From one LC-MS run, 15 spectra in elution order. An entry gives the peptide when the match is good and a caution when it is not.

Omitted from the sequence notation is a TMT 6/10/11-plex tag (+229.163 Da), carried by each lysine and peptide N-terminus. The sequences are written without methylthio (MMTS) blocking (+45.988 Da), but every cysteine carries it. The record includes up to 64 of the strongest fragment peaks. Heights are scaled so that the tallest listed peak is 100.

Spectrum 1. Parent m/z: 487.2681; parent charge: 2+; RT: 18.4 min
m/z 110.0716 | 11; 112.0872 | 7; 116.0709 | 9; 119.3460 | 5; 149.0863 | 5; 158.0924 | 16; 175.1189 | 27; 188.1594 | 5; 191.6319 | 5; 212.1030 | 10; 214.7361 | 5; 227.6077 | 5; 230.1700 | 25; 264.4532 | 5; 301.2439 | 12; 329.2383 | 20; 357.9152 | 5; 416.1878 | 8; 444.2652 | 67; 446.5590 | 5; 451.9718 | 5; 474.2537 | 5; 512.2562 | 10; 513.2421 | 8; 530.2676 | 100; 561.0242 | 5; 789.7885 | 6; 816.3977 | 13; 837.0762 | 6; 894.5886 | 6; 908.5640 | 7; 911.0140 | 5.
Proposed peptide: VDPNGSR
Confidence in the match: 0.70
Lower-ranked matches: other - 0.30
Ions assigned: {"175.1189": "y_1", "530.2676": "y_5", "329.2383": "b_1", "444.2652": "b_2", "158.0924": "y_1-17", "416.1878": "y_4-17", "512.2562": "y_5-18", "513.2421": "y_5-17", "301.2439": "a_1", "212.1030": "internal PN", "112.0872": "imm. R-17", "230.1700": "whole tag"}

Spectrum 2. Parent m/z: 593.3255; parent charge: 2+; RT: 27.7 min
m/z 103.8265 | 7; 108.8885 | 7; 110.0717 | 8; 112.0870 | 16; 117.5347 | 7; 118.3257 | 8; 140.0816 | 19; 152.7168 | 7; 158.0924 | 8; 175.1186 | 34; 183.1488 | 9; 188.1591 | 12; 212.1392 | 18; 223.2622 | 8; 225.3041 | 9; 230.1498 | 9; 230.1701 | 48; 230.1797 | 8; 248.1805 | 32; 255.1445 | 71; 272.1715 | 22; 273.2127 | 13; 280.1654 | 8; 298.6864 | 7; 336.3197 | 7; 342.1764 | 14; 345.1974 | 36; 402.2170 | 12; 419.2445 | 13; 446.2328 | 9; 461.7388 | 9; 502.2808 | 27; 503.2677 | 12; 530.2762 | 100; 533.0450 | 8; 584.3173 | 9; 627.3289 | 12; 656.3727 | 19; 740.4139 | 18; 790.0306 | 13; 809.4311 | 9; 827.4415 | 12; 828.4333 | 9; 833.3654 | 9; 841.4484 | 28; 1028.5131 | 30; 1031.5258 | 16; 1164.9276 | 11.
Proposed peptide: DGQPLSSPR
Confidence in the match: 0.99
Chemical formula: C47[13C]4H85N14[15N]O17
Intensity explained: 61%
Stretches of unproven order: none
Ions assigned: {"175.1186": "y_1", "272.1715": "y_2", "446.2328": "y_4", "280.1654": "y_5^2", "656.3727": "y_6", "841.4484": "y_8", "345.1974": "b_1", "402.2170": "b_2", "530.2762": "b_3", "627.3289": "b_4", "740.4139": "b_5", "827.4415": "b_6", "158.0924": "y_1-17", "255.1445": "y_2-17", "342.1764": "y_3-17", "809.4311": "b_6-18", "502.2808": "a_3", "584.3173": "precursor-18^2", "112.0870": "imm. R-17", "230.1701": "whole tag"}

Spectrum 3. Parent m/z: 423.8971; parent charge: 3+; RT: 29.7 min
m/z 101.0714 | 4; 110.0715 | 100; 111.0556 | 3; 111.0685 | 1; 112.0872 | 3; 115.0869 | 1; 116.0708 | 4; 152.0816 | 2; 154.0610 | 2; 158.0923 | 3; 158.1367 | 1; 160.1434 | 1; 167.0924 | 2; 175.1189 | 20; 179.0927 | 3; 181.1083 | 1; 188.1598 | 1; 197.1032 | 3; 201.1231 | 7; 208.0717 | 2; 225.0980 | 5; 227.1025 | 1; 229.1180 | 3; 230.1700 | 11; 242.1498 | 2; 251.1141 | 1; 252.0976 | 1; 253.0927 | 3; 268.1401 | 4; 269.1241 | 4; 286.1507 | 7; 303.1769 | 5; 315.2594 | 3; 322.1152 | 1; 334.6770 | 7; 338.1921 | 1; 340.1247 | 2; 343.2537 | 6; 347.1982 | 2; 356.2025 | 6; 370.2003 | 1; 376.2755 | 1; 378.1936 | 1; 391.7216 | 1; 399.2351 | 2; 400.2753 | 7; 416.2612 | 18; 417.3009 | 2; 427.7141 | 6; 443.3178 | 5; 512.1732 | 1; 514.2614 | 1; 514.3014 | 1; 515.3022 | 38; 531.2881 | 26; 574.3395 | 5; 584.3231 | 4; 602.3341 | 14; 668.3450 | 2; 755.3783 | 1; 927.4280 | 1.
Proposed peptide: LGDSHDLQR
Confidence in the match: 0.99
Chemical formula: C50[13C]4H89N16[15N]O18
Intensity explained: 85%
Stretches of unproven order: none
Ions assigned: {"175.1189": "y_1", "303.1769": "y_2", "416.2612": "y_3", "531.2881": "y_4", "668.3450": "y_5", "334.6770": "y_5^2", "755.3783": "y_6", "378.1936": "y_6^2", "927.4280": "y_8", "343.2537": "b_1", "400.2753": "b_2", "515.3022": "b_3", "602.3341": "b_4", "370.2003": "b_5^2", "427.7141": "b_6^2", "158.0923": "y_1-17", "286.1507": "y_2-17", "399.2351": "y_3-17", "514.2614": "y_4-17", "584.3231": "b_4-18", "315.2594": "a_1", "574.3395": "a_4", "197.1032": "internal SH-28", "201.1231": "internal DL-28", "225.0980": "internal SH", "229.1180": "internal DL", "242.1498": "internal LQ", "253.0927": "internal HD", "322.1152": "internal DSH-18", "340.1247": "internal DSH", "101.0714": "imm. Q", "110.0715": "imm. H", "112.0872": "imm. R-17", "230.1700": "whole tag"}

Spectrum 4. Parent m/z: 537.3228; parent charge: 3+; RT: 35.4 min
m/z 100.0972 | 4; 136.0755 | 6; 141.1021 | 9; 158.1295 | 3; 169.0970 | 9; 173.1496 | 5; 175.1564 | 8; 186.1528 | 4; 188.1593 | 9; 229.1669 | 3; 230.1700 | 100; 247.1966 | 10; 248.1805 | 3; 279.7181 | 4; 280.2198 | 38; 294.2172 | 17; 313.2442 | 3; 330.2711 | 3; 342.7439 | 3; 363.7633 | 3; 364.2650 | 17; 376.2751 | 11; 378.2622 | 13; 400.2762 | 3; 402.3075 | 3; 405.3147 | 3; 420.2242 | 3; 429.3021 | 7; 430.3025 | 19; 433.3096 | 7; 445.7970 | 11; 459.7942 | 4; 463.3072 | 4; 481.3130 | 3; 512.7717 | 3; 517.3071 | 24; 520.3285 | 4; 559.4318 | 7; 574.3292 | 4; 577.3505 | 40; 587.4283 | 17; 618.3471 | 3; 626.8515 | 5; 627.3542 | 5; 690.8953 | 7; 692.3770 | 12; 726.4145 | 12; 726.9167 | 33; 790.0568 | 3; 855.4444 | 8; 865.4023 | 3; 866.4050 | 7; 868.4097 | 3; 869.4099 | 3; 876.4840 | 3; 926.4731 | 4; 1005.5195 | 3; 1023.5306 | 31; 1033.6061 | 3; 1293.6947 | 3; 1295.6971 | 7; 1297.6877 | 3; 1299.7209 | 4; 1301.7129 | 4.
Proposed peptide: KPAYDGGSK
Confidence in the match: 0.99
Chemical formula: C64[13C]12H123N14[15N]3O20
Intensity explained: 51%
Stretches of unproven order: none
Ions assigned: {"376.2751": "y_1", "463.3072": "y_2", "520.3285": "y_3", "577.3505": "y_4", "692.3770": "y_5", "855.4444": "y_6", "926.4731": "y_7", "1023.5306": "y_8", "587.4283": "b_1", "294.2172": "b_1^2", "342.7439": "b_2^2", "378.2622": "b_3^2", "459.7942": "b_4^2", "1033.6061": "b_5", "517.3071": "b_5^2", "574.3292": "b_7^2", "1005.5195": "y_8-18", "559.4318": "a_1", "136.0755": "imm. Y", "230.1700": "whole tag"}

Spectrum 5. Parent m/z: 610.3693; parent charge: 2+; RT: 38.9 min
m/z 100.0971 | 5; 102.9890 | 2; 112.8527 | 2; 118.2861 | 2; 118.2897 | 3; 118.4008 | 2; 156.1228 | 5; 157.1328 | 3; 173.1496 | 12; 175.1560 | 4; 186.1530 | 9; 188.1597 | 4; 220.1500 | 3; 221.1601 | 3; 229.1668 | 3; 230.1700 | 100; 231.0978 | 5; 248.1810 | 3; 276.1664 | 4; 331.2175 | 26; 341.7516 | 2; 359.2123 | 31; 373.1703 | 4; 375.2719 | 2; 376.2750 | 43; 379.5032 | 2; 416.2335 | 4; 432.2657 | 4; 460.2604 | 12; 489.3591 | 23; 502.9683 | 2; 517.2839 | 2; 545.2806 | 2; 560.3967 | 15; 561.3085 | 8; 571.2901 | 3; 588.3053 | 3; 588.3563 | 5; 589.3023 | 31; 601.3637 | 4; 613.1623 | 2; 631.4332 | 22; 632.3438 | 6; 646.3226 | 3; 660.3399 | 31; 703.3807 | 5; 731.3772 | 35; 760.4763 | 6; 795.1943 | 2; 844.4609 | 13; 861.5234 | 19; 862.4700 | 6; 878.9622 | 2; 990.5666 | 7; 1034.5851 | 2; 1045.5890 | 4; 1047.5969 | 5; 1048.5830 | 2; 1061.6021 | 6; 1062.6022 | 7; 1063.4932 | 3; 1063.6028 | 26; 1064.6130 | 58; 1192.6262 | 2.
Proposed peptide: ETEAALK
Confidence in the match: 0.99
Chemical formula: C48[13C]8H96N10[15N]2O17
Intensity explained: 66%
Stretches of unproven order: none
Ions assigned: {"376.2750": "y_1", "489.3591": "y_2", "560.3967": "y_3", "631.4332": "y_4", "760.4763": "y_5", "861.5234": "y_6", "359.2123": "b_1", "460.2604": "b_2", "589.3023": "b_3", "660.3399": "b_4", "731.3772": "b_5", "844.4609": "b_6", "571.2901": "b_3-18", "331.2175": "a_1", "432.2657": "a_2", "561.3085": "a_3", "632.3438": "a_4", "703.3807": "a_5", "601.3637": "precursor-18^2", "231.0978": "internal TE", "373.1703": "internal TEAA", "230.1700": "whole tag"}

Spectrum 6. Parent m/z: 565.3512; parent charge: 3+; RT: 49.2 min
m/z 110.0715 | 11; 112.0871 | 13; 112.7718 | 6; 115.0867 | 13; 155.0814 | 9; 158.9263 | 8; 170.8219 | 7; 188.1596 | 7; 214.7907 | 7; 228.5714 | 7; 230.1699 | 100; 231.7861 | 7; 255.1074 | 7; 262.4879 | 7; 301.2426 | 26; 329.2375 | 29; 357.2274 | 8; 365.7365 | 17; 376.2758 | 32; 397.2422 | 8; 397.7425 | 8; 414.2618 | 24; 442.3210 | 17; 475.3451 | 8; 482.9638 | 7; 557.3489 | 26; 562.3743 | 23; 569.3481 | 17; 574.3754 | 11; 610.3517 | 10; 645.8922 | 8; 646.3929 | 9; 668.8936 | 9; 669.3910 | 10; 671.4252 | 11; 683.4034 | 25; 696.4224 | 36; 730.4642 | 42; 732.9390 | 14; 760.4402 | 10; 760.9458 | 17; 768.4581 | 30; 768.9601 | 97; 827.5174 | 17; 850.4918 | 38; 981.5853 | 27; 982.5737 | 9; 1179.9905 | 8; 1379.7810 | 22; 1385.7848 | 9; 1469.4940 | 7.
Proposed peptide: VLDRPGPPASVK
Confidence in the match: 0.99
Chemical formula: C71[13C]8H134N18[15N]2O20
Intensity explained: 60%
Stretches of unproven order: P5-G6, P8-A9
Ions assigned: {"376.2758": "y_1", "475.3451": "y_2", "562.3743": "y_3", "730.4642": "y_5", "365.7365": "y_5^2", "827.5174": "y_6", "414.2618": "y_6^2", "981.5853": "y_8", "569.3481": "y_9^2", "683.4034": "y_11^2", "329.2375": "b_1", "442.3210": "b_2", "557.3489": "b_3", "357.2274": "b_4^2", "610.3517": "b_10^2", "696.4224": "b_4-17", "397.2422": "b_5-17^2", "850.4918": "b_6-17", "301.2426": "a_1", "155.0814": "internal PG", "112.0871": "imm. R-17", "230.1699": "whole tag", "397.7425": "b_5-17^2 13C"}

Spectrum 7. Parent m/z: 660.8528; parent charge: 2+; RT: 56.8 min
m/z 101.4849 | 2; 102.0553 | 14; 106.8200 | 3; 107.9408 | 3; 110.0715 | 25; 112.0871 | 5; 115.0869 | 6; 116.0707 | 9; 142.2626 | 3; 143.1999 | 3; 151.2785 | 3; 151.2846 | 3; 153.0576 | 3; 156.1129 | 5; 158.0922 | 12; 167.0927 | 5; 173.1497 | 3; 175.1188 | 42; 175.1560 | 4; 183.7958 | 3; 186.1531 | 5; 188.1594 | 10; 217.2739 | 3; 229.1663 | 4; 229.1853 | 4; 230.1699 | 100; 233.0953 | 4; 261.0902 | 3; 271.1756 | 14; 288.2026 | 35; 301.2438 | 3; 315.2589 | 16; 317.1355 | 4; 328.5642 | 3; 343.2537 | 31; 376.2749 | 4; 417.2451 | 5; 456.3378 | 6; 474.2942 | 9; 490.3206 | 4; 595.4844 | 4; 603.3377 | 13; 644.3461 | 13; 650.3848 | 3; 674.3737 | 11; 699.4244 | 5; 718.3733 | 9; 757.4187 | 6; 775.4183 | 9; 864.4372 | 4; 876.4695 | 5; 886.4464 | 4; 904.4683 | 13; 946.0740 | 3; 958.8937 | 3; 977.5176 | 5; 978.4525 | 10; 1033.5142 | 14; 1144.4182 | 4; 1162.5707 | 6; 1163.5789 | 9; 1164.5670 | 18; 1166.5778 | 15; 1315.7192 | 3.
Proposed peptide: LMEATEELR
Confidence in the match: 0.90
Chemical formula: C53[13C]4H98N13[15N]O19S
Intensity explained: 62%
Stretches of unproven order: none
Ions assigned: {"175.1188": "y_1", "288.2026": "y_2", "417.2451": "y_3", "718.3733": "y_6", "978.4525": "y_8", "343.2537": "b_1", "474.2942": "b_2", "603.3377": "b_3", "674.3737": "b_4", "775.4183": "b_5", "904.4683": "b_6", "1033.5142": "b_7", "158.0922": "y_1-17", "271.1756": "y_2-17", "886.4464": "b_6-18", "315.2589": "a_1", "876.4695": "a_6", "233.0953": "internal ME-28", "261.0902": "internal ME", "102.0553": "imm. E", "112.0871": "imm. R-17", "230.1699": "whole tag"}

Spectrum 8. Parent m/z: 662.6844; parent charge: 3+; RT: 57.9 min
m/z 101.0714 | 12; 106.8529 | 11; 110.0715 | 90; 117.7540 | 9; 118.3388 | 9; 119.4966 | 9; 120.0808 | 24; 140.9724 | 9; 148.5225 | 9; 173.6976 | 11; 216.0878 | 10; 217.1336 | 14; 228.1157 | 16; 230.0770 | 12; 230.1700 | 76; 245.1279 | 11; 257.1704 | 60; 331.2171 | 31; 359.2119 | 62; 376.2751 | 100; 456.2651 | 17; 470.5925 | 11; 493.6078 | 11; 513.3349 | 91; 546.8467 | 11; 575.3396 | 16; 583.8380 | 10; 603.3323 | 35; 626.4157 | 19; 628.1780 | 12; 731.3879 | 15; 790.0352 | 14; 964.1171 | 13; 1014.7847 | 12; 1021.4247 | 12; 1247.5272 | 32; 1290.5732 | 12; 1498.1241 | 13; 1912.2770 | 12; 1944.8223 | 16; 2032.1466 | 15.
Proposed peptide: EPFQGDDNDLLHK
Confidence in the match: 0.99
Chemical formula: C82[13C]8H138N20[15N]2O28
Intensity explained: 73%
Stretches of unproven order: G5-D9
Ions assigned: {"376.2751": "y_1", "513.3349": "y_2", "257.1704": "y_2^2", "626.4157": "y_3", "359.2119": "b_1", "456.2651": "b_2", "603.3323": "b_3", "731.3879": "b_4", "1247.5272": "b_9", "331.2171": "a_1", "575.3396": "a_3", "217.1336": "internal PF-28", "230.0770": "internal DN", "245.1279": "internal PF", "101.0714": "imm. Q", "110.0715": "imm. H", "120.0808": "imm. F", "230.1700": "whole tag"}

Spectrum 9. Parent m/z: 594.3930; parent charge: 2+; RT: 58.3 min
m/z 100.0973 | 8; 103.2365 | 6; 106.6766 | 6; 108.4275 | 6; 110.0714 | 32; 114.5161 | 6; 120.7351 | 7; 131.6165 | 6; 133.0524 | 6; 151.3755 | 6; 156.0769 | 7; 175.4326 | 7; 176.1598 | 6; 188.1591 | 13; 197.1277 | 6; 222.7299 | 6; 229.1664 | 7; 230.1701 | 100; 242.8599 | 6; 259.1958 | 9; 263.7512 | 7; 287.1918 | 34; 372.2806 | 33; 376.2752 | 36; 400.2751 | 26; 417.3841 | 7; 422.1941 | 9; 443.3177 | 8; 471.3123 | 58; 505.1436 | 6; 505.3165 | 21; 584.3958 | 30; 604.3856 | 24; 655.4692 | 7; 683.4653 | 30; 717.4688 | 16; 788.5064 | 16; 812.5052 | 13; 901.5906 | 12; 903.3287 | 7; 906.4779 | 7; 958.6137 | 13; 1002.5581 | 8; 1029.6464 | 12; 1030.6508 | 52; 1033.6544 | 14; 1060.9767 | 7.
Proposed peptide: GIALVEK
Confidence in the match: 0.99
Chemical formula: C49[13C]8H100N10[15N]2O14
Intensity explained: 62%
Stretches of unproven order: none
Ions assigned: {"376.2752": "y_1", "505.3165": "y_2", "604.3856": "y_3", "717.4688": "y_4", "788.5064": "y_5", "901.5906": "y_6", "287.1918": "b_1", "400.2751": "b_2", "471.3123": "b_3", "584.3958": "b_4", "683.4653": "b_5", "812.5052": "b_6", "259.1958": "a_1", "372.2806": "a_2", "443.3177": "a_3", "655.4692": "a_5", "230.1701": "whole tag"}

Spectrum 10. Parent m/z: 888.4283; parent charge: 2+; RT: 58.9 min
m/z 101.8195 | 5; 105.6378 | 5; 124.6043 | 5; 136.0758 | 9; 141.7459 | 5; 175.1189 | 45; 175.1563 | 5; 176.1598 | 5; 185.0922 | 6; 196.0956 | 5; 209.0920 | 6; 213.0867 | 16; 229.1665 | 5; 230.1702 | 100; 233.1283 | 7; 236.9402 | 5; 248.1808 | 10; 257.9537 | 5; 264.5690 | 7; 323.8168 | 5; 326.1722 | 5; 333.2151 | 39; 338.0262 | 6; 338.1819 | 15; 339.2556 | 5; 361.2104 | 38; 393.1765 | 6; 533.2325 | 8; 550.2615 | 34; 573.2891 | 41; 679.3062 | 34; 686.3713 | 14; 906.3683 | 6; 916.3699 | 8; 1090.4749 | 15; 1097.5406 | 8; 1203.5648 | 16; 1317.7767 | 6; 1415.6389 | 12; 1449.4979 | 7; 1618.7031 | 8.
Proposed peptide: MPDLPGAADEPYDR
Confidence in the match: 0.90
Chemical formula: C74[13C]4H119N18[15N]O26S
Intensity explained: 74%
Stretches of unproven order: P2-D3, P5-D9, P11-D13
Ions assigned: {"175.1189": "y_1", "550.2615": "y_4", "679.3062": "y_5", "1090.4749": "y_10", "1203.5648": "y_11", "1415.6389": "y_13", "361.2104": "b_1", "573.2891": "b_3", "686.3713": "b_4", "1097.5406": "b_9", "533.2325": "y_4-17", "333.2151": "a_1", "185.0922": "internal PD-28", "213.0867": "internal PD", "326.1722": "internal PDL", "136.0758": "imm. Y", "230.1702": "whole tag"}

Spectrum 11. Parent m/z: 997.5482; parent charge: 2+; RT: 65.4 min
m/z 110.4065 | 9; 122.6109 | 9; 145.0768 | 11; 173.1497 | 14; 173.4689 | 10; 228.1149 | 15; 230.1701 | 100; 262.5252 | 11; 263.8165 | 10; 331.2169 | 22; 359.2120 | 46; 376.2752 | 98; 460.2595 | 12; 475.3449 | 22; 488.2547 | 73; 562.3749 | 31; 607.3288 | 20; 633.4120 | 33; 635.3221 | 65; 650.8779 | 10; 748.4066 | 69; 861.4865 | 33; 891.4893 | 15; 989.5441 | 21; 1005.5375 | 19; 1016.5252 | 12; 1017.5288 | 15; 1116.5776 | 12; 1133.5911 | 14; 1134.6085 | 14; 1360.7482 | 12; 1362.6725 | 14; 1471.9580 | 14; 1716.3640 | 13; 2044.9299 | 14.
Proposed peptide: EEFLLQNEEASVK
Confidence in the match: 0.99
Chemical formula: C83[13C]8H146N18[15N]2O29
Intensity explained: 77%
Stretches of unproven order: none
Ions assigned: {"376.2752": "y_1", "475.3449": "y_2", "562.3749": "y_3", "633.4120": "y_4", "891.4893": "y_6", "1005.5375": "y_7", "1133.5911": "y_8", "359.2120": "b_1", "488.2547": "b_2", "635.3221": "b_3", "748.4066": "b_4", "861.4865": "b_5", "989.5441": "b_6", "1116.5776": "y_8-17", "331.2169": "a_1", "460.2595": "a_2", "607.3288": "a_3", "230.1701": "whole tag"}

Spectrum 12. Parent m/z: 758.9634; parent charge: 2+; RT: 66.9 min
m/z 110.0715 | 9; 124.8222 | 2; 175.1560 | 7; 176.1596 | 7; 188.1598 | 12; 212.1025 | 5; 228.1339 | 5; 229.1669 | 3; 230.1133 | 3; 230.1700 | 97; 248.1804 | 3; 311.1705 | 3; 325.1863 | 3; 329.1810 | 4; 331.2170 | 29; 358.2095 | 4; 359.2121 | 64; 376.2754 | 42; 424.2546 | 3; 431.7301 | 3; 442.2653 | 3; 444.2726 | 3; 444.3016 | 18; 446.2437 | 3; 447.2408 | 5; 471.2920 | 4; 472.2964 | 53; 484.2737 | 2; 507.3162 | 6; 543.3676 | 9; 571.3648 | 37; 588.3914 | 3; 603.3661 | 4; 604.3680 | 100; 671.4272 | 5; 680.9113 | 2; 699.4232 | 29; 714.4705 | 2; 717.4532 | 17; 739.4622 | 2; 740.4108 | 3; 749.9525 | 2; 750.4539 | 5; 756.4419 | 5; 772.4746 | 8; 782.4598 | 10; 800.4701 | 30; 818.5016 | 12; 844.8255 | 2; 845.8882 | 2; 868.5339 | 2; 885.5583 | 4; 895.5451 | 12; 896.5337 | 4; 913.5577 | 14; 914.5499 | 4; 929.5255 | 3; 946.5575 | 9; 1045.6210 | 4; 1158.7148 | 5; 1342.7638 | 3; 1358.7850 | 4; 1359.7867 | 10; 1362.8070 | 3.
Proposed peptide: ELVQTLPMK
Confidence in the match: 0.99
Chemical formula: C63[13C]8H123N13[15N]2O18S
Intensity explained: 84%
Stretches of unproven order: none
Ions assigned: {"376.2754": "y_1", "507.3162": "y_2", "604.3680": "y_3", "717.4532": "y_4", "818.5016": "y_5", "946.5575": "y_6", "1045.6210": "y_7", "1158.7148": "y_8", "359.2121": "b_1", "472.2964": "b_2", "571.3648": "b_3", "699.4232": "b_4", "800.4701": "b_5", "913.5577": "b_6", "929.5255": "y_6-17", "782.4598": "b_5-18", "895.5451": "b_6-18", "896.5337": "b_6-17", "331.2170": "a_1", "444.3016": "a_2", "543.3676": "a_3", "671.4272": "a_4", "772.4746": "a_5", "885.5583": "a_6", "749.9525": "precursor-18^2", "750.4539": "precursor-17^2", "212.1025": "internal QT-18", "228.1339": "internal VQ", "230.1133": "internal QT", "311.1705": "internal VQT-18", "329.1810": "internal VQT", "442.2653": "internal LVQT", "230.1700": "whole tag"}

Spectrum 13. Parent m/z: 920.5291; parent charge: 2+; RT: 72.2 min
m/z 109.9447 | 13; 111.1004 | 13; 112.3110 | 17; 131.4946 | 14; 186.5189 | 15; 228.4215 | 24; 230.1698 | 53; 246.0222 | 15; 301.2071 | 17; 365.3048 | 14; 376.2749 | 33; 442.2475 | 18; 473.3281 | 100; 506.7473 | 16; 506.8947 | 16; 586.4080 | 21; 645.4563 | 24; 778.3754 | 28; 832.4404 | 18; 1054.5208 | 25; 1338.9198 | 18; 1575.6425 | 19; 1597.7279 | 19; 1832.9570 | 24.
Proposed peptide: ASSESSYLSILPK
Confidence in the match: 0.99
Chemical formula: C77[13C]8H140N16[15N]2O26
Intensity explained: 48%
Stretches of unproven order: S2-S6, Y7-L8, S9-I10
Ions assigned: {"376.2749": "y_1", "473.3281": "y_2", "586.4080": "y_3", "301.2071": "b_1", "778.3754": "b_6", "1054.5208": "b_8", "230.1698": "whole tag"}

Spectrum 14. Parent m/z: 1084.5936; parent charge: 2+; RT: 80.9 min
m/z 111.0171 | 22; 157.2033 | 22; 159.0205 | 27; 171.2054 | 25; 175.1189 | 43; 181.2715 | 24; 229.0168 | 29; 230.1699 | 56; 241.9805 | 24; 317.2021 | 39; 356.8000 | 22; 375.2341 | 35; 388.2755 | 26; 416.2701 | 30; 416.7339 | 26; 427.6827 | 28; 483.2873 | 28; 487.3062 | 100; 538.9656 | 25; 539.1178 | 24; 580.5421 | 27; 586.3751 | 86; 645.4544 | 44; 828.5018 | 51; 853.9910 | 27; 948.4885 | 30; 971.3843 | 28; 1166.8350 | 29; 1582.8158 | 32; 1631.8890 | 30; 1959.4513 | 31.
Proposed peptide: SVAVLEHQLTEVEETVR
Confidence in the match: 0.90
Chemical formula: C91[13C]4H159N24[15N]O32
Intensity explained: 47%
Stretches of unproven order: L5-E6, H7-E14, T15-V16
Ions assigned: {"175.1189": "y_1", "375.2341": "y_3", "1582.8158": "y_13", "317.2021": "b_1", "416.2701": "b_2", "487.3062": "b_3", "586.3751": "b_4", "828.5018": "b_6", "388.2755": "a_2", "230.1699": "whole tag"}

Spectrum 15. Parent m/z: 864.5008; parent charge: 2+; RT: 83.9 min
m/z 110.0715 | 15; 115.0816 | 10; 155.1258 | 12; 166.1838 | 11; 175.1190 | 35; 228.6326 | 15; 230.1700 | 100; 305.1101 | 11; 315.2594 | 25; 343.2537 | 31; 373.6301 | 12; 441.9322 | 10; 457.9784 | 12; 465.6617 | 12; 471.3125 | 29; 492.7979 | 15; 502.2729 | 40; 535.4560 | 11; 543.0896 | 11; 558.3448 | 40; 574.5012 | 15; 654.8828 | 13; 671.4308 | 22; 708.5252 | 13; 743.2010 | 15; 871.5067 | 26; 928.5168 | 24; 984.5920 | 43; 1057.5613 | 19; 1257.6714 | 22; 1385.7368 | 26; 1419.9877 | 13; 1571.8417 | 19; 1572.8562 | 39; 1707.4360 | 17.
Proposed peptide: IQSIEALLEAGQAR
Confidence in the match: 0.99
Chemical formula: C72[13C]4H131N20[15N]O24
Intensity explained: 61%
Stretches of unproven order: L8-E9, A10-A13
Ions assigned: {"175.1190": "y_1", "502.2729": "y_5", "928.5168": "y_9", "1057.5613": "y_10", "1257.6714": "y_12", "1385.7368": "y_13", "343.2537": "b_1", "471.3125": "b_2", "558.3448": "b_3", "671.4308": "b_4", "871.5067": "b_6", "984.5920": "b_7", "315.2594": "a_1", "230.1700": "whole tag"}

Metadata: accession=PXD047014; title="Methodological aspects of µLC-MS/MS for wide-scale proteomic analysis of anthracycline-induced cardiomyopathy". Taxon: Oryctolagus cuniculus. The study tests whether microflow LC-MS/MS can replace nanoflow LC-MS/MS for deep TMT-based proteomics, applied to rabbit left ventricular myocardium from severe daunorubicin-induced cardiomyopathy. Three daunorubicin-treated and three saline control rabbits were TMT-labelled, pooled, and analysed after 1D or 2D (high-pH fractionation) separation. Sample conditions: strain: New Zealand White; material: left ventricular myocardium; tmt channels: daunorubicin-treated and saline control, 3 animals each. The digestion used trypsin. Mass spectrometer Q Exactive, fragmentation HCD.